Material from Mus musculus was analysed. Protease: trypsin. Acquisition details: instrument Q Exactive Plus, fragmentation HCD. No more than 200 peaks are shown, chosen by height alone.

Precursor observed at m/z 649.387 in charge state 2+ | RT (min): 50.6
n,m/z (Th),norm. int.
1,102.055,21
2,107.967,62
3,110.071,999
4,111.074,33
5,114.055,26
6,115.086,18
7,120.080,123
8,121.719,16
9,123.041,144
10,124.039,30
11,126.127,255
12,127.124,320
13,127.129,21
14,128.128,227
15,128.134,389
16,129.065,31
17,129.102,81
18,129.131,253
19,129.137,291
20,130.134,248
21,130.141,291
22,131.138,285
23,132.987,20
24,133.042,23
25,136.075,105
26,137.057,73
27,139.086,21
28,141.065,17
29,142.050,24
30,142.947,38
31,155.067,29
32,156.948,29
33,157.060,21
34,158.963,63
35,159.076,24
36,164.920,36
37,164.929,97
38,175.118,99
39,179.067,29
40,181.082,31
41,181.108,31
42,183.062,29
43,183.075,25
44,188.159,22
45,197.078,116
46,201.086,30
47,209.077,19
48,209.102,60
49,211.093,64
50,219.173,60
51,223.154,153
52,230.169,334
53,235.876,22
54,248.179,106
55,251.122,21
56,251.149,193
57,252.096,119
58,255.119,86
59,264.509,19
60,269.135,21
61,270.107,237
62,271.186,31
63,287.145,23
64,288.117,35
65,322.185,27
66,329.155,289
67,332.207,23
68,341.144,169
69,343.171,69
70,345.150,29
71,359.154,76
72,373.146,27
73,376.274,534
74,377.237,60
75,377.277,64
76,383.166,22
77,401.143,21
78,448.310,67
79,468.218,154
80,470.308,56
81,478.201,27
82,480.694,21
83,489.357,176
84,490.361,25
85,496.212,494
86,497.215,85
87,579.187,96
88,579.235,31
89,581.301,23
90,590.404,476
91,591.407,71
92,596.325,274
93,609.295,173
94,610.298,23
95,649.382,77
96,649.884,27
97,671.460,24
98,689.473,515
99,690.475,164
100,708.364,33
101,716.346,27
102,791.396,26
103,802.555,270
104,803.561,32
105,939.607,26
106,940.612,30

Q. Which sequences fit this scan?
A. {"[Acetyl]-ASSAHLVTIK[TMT6plex]": 0.99}

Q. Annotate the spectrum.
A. imm H at 110.07; y1 at 376.27; y4 at 689.47; b5 at 496.21; y3 at 590.40; reporter at 128.13; tag ion at 230.17; reporter at 127.12; reporter at 129.14; reporter at 130.14; reporter at 131.14; y5 at 802.56; reporter at 126.13; reporter at 129.13; reporter at 130.13; b3-H2O at 270.11; reporter at 128.13; int. HL at 251.15; y2 at 489.36; b6 at 609.30; b4-H2O at 341.14; y4 M+1 at 690.48; a5 at 468.22; int. HL-CO at 223.15; b5 M+1 at 497.22; precursor²⁺ at 649.38; b4 at 359.15; y3 M+1 at 591.41; y1 M+1 at 377.28; int. AH at 209.10; y6²⁺ at 470.31; b3 at 288.12; b7 at 708.36; imm H M+1 at 111.07; y5 M+1 at 803.56; int. AH-CO at 181.11; b2 at 201.09; y6 M+1 at 940.61; b5-H2O at 478.20; precursor²⁺ M+1 at 649.88; int. AHL at 322.19; y6 at 939.61; b8-H2O at 791.40; b1 at 114.06; b2-H2O at 183.08; y2 M+1 at 490.36; y4-H2O at 671.46; int. SA at 159.08; b6 M+1 at 610.30; a6 at 581.30; int. SSAH at 383.17; reporter at 127.13; int. SA-H2O at 141.07

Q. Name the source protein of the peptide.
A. Proliferation marker protein Ki-67 (Mki67, E9PVX6), residues 2 to 11.

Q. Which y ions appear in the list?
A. y1, y2, y3, y4, y5 and y6.

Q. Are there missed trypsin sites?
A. None.

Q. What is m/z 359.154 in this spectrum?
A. m/z 359.154 is assigned as b4, that is, the first 4 residues (ASSA), charge 1+.